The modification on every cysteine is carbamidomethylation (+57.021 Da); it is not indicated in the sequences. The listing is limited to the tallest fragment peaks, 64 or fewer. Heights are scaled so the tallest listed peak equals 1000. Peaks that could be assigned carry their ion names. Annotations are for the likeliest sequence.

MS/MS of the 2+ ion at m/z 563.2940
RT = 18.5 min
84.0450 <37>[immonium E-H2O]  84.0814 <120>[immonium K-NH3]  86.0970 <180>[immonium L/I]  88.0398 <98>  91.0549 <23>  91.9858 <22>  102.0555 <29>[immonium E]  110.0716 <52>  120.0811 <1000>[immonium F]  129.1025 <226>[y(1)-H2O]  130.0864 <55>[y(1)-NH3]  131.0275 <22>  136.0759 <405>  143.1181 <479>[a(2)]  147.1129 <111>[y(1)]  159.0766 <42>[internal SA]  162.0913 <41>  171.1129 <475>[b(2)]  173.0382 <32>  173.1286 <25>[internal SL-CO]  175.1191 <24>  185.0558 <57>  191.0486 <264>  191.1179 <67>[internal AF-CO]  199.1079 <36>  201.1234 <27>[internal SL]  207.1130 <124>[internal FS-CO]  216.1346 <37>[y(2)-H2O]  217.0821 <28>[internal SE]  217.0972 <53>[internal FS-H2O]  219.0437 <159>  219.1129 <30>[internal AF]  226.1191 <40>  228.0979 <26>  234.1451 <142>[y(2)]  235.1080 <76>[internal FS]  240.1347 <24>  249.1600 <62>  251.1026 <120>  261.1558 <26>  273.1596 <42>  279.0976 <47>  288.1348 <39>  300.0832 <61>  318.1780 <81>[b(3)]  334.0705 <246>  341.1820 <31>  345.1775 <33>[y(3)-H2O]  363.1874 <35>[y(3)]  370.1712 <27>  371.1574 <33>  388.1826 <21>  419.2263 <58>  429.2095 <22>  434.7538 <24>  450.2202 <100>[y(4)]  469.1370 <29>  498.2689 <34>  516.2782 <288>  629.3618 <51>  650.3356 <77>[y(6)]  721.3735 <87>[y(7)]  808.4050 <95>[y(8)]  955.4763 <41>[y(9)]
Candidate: VAFSASLSESK
Reliability: 0.99
Competing matches: none close
Modified residues: none
Chemical formula: C49H80N12O18
Error: +1.9 ppm
Matched intensity: 60%
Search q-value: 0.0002
Residues whose order the peaks leave open: V1-A2, S6-L7

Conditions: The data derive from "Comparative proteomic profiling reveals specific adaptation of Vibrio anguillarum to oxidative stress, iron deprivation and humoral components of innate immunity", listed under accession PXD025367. Digestion enzyme: trypsin. Instrument: Q Exactive, HCD.